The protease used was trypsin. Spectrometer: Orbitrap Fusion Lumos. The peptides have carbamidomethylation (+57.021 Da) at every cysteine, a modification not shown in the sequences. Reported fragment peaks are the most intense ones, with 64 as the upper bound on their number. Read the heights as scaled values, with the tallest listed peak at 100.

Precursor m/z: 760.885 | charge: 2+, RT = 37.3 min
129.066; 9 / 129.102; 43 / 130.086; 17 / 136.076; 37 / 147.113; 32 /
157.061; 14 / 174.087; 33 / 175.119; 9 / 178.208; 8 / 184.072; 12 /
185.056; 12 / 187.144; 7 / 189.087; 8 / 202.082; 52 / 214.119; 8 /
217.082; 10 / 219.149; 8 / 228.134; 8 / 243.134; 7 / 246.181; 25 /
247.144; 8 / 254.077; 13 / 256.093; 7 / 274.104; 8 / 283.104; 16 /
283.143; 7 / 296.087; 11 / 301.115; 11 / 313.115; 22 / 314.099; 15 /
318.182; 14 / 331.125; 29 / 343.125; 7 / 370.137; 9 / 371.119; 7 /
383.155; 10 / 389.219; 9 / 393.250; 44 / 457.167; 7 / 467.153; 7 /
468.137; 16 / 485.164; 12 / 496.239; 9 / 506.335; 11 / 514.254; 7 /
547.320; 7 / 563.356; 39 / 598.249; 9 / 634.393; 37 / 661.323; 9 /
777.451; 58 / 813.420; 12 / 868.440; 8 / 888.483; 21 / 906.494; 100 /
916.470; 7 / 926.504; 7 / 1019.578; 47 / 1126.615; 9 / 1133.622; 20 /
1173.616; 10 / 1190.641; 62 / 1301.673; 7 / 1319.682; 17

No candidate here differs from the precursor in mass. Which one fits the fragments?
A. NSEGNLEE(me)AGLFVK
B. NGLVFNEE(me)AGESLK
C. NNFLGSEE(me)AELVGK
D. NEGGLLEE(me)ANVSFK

Final answer: A, NSEGNLEE(me)AGLFVK. b and y ions with a match: 14 for A, 1 for B, 2 for C and 2 for D.

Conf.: 0.90
Peak identities:
| m/z | ion |
|---|---|
| 129.07 | int(AG) |
| 129.10 | y1-H2O |
| 130.09 | y1-NH3 |
| 147.11 | y1 |
| 174.09 | a2 |
| 184.07 | b2-H2O |
| 185.06 | b2-NH3 |
| 189.09 | int(SE-CO) |
| 202.08 | b2 |
| 217.08 | int(SE) |
| 219.15 | int(FV-CO) |
| 228.13 | int(NL) |
| 243.13 | int(LE) |
| 246.18 | y2 |
| 247.14 | int(FV) |
| 256.09 | int(SEG-H2O) |
| 274.10 | int(SEG) |
| 283.10 | int(EGN-H2O) |
| 301.12 | int(EGN) |
| 313.12 | b3-H2O |
| 314.10 | b3-NH3 |
| 318.18 | int(GLF) |
| 331.13 | b3 |
| 370.14 | b4-H2O |
| 371.12 | b4-NH3 |
| 389.22 | int(AGLF) |
| 393.25 | y3 |
| 485.16 | b5-NH3 |
| 506.34 | y4 |
| 563.36 | y5 |
| 598.25 | b6-NH3 |
| 634.39 | y6 |
| 777.45 | y7 |
| 888.48 | y8-H2O |
| 906.49 | y8 |
| 1019.58 | y9 |
| 1133.62 | y10 |
| 1173.62 | y11-NH3 |
| 1190.64 | y11 |
| 1301.67 | y12-H2O |
| 1319.68 | y12 |